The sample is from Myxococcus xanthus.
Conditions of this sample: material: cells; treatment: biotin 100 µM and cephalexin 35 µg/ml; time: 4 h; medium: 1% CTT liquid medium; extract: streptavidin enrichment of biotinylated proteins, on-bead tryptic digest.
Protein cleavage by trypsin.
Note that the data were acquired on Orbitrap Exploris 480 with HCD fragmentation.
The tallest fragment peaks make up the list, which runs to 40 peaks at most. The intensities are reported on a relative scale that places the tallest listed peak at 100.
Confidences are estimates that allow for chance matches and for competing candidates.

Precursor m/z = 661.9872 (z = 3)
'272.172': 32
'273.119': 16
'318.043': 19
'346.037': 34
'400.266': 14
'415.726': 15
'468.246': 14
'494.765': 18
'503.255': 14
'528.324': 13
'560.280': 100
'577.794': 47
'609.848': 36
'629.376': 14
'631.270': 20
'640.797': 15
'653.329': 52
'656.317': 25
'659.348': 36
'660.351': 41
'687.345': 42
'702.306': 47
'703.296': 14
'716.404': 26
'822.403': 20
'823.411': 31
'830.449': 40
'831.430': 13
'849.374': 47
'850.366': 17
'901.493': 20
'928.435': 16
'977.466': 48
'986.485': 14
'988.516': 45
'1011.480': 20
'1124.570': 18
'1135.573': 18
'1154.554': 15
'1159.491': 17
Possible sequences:
- KDSDNAAFFSANSTQKPR (prob. 99%)
Calculated monoisotopic mass: 1982.9446 Da; Cleavages seen: 12 of 17; Neutral mass: 1982.940 Da
What each peak is: [(272.172, "y2 +PR"), (400.266, "y3 +K"), (528.324, "y4 +Q"), (629.376, "y5 +T"), (716.404, "y6 +S"), (830.449, "y7 +N"), (415.726, "y7 2+"), (901.493, "y8 +A"), (988.516, "y9 +S"), (494.765, "y9 2+"), (1135.573, "y10 +F"), (928.435, "y17 2+"), (631.270, "b6"), (702.306, "b7 +A"), (849.374, "b8 +F"), (656.317, "parent-NH3 3+"), (273.119, "internal SAN")]